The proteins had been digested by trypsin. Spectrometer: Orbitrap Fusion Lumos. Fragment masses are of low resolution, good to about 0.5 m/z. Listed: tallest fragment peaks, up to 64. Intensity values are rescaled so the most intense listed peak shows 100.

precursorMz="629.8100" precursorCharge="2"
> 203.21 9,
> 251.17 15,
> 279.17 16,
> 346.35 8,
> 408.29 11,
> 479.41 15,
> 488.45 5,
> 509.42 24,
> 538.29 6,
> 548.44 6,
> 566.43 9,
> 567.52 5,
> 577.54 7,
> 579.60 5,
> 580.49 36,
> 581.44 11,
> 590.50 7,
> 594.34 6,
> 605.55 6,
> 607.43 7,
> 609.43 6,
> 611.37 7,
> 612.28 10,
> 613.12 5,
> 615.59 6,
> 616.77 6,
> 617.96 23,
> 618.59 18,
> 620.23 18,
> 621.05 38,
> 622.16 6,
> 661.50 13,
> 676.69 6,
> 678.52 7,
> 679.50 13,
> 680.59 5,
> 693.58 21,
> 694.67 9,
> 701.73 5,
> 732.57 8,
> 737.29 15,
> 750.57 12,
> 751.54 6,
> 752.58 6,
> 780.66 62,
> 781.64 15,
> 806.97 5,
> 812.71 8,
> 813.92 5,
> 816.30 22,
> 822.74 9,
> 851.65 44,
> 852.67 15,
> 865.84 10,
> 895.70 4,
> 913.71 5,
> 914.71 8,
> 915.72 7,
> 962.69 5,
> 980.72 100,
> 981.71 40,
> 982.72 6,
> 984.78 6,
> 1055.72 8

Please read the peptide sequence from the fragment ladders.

For precursor m/z 629.8100 and charge 2+: neutral mass 1257.605 Da.

y ladder (C-terminus first), start = water + proton (19.018):
y(n) 346.35: +327.33 = residues not identified by this step
y(n) 509.42: +163.07 = Y
y(n) 580.49: +71.07 = A
y(n) 693.58: +113.09 = L/I
y(n) 780.66: +87.08 = S
y(n) 851.65: +70.99 = A
y(n) 980.72: +129.07 = E
Final y -> MH+: 277.89 = possibly D + Y, or F + M, or M + M(+15.99)

b ladder, starting at 1.007 for a proton, read from the N-terminus:
b2 279.17: +278.16 = possibly D + Y, or F + M, or M + M(+15.99)
b3 408.29: +129.12 = E
b4 479.41: +71.12 = A
b5 566.43: +87.02 = S
b6 679.50: +113.07 = L/I
b7 750.57: +71.07 = A
b8 913.71: +163.14 = Y
b10 1055.72: +142.01 = tentatively A + A
How far from the last b ion to MH+ minus water? 184.88 = possibly A + N, or G + K/Q

Together the steps give [gap 278.16]EASLAY[gap 142.01][gap 184.88], with each open stretch written as its mass. I and L are not distinguished.

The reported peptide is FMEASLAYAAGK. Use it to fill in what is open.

278.16: FM, 278.109 by calculation
142.01: AA, 142.074 by calculation
184.88: GK, 185.116 by calculation
The whole peptide comes to 1257.606 Da, against 1257.605 measured.

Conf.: almost certain, 99%
What each peak is:
a2	251.17
b2	279.17
y4	346.35
b3	408.29
b4	479.41
y5	509.42
b5-18	548.44
b5	566.43
y6	580.49
y6 iso1	581.44
precursor-18^2	621.05
b6-18	661.50
b6	679.50
b6 iso1	680.59
y7	693.58
y7 iso1	694.67
b7-18	732.57
b7	750.57
b7 iso1	751.54
y8	780.66
y8 iso1	781.64
y9	851.65
y9 iso1	852.67
b8-18	895.70
b8	913.71
y10-18	962.69
y10	980.72
y10 iso1	981.71
b10	1055.72